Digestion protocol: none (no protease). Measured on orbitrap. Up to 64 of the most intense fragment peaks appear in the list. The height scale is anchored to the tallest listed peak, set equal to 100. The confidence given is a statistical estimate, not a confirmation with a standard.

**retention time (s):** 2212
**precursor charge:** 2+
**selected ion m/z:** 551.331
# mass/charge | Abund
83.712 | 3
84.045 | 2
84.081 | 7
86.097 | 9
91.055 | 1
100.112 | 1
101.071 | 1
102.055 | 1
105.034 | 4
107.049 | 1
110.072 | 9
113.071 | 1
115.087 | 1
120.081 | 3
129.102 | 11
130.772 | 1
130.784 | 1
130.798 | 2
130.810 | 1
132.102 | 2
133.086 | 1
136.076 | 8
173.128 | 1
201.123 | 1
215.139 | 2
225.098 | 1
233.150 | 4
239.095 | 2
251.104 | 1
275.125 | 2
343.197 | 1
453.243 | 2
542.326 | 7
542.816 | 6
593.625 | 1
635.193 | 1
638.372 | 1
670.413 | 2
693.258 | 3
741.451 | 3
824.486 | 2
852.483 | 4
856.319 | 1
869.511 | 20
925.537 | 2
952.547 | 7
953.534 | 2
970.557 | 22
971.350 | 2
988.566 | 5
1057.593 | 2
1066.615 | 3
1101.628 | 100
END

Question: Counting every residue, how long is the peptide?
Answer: 9 amino acid residues.

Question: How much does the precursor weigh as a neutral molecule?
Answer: 1100.647 Da, which is the difference m/z − 1.00728 multiplied by 2.

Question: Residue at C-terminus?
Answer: Residue: leucine or isoleucine (L/I).

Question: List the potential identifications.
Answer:
#1 KRKWAAQTI, 0.99

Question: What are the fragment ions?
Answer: 970.557 (b8) | 869.511 (b7) | 86.097 (imm. L/I) | 542.326 (precursor-H2O++) | 84.081 (imm. K-NH3) | 952.547 (b8-H2O) | 542.816 (precursor-NH3++) | 852.483 (b7-NH3) | 233.150 (y2) | 741.451 (b6) | 953.534 (b8-NH3) | 215.139 (y2-H2O) | 84.045 (imm. Q-NH3) | 670.413 (b5) | 132.102 (y1) | 101.071 (imm. Q) | 343.197 (y3-H2O)